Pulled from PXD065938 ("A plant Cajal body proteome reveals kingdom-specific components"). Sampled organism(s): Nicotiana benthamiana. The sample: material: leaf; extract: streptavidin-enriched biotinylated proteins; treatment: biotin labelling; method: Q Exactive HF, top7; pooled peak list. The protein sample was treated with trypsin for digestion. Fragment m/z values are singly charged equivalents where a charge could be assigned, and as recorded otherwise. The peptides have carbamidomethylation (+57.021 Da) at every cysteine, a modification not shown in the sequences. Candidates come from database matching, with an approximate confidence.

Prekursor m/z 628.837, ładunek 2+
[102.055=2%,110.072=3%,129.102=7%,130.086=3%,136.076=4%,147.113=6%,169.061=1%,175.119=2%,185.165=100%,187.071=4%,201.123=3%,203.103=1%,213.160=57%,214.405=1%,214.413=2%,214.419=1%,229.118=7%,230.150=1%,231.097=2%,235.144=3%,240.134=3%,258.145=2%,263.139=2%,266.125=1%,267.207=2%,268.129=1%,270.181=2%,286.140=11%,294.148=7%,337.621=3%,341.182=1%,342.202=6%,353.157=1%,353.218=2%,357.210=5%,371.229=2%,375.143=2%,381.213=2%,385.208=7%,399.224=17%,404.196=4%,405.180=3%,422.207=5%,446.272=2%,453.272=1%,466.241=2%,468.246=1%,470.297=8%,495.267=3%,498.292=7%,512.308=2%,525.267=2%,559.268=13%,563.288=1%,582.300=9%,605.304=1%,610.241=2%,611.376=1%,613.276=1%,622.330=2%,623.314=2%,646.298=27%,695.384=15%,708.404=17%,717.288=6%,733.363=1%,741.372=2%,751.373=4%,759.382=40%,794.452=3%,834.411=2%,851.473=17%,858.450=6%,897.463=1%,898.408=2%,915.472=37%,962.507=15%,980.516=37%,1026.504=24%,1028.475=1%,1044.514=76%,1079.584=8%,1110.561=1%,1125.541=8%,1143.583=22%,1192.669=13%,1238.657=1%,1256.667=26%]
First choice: IVEGVLSHQM(ox)K
Estimated confidence: firm
Mods: oxidation on M10
Formula: C54H93N15O17S
Explained intensity: 84%
Bond coverage: 10 of 10
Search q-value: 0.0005
Order not fixed by the main ion series: none
Peaks accounted for: 147.113 y1; 294.148 y2; 422.207 y3; 559.268 y4; 646.298 y5; 759.382 y6; 858.450 y7; 915.472 y8; 1044.514 y9; 1143.583 y10; 213.160 b2; 342.202 b3; 399.224 b4; 498.292 b5; 611.376 b6; 1110.561 b10; 129.102 y1-H2O; 130.086 y1-NH3; 230.150 y2-CH4SO; 404.196 y3-H2O; 405.180 y3-NH3; 495.267 y4-CH4SO; 582.300 y5-CH4SO; 695.384 y6-CH4SO; 741.372 y6-H2O; 794.452 y7-CH4SO; 851.473 y8-CH4SO; 897.463 y8-H2O; 980.516 y9-CH4SO; 1026.504 y9-H2O; 1079.584 y10-CH4SO; 563.288 y10-H2O^2; 381.213 b4-H2O; 185.165 a2; 371.229 a4; 470.297 a5; 1256.667 precursor; 169.061 int. EG-H2O; 187.071 int. EG; 201.123 int. LS; 229.118 int. VE; 266.125 int. HQ; 268.129 int. VEG-H2O; 270.181 int. GVL; 286.140 int. VEG; 353.157 int. SHQ; 385.208 int. VEGV; 466.241 int. LSHQ; 102.055 imm E; 110.072 imm H